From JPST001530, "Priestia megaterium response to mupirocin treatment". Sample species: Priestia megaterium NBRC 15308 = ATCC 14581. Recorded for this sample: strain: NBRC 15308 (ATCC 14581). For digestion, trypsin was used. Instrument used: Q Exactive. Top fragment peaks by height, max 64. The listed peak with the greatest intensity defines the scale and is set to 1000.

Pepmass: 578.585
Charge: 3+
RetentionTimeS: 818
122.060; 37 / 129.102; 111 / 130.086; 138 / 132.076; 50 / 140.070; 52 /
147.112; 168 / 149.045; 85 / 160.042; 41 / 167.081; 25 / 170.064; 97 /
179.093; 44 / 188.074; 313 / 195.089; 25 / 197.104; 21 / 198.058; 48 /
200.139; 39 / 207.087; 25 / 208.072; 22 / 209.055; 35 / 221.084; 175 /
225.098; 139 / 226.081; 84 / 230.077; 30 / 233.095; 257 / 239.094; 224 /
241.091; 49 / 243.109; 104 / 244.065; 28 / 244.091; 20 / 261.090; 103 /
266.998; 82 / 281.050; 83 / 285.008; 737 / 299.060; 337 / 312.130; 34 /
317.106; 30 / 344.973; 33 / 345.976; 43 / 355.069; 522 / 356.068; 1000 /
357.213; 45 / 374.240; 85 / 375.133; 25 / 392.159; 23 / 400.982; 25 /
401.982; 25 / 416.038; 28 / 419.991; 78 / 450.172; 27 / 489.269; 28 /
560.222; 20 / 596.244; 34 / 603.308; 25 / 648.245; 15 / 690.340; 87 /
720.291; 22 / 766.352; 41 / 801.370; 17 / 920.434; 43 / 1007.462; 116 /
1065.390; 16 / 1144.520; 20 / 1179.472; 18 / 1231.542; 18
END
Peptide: MENQSHSTESNDNIK [near certain]
Modified residues: none
Molecular formula: C67H108N22O30S
Calculated monoisotopic mass: 1732.7322 Da
Bond coverage: 11 of 14
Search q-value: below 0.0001
Source protein: RDD family protein (BG04_1789, A0A0B6AS86)
Location: 1-15
Taxon: Priestia megaterium
Measured neutral mass: 1732.733 Da
Peak identities:
| m/z | ion |
|---|---|
| 129.102 | y1-H2O |
| 130.086 | y1-NH3 |
| 147.112 | y1 |
| 233.095 | a2 |
| 261.090 | b2 |
| 357.213 | y3-NH3 |
| 374.240 | y3 |
| 375.133 | b3 |
| 489.269 | y4 |
| 603.308 | y5 |
| 690.340 | y6 |
| 801.370 | y7-H2O |
| 920.434 | y8 |
| 1007.462 | y9 |
| 1144.520 | y10 |
| 1231.542 | y11 |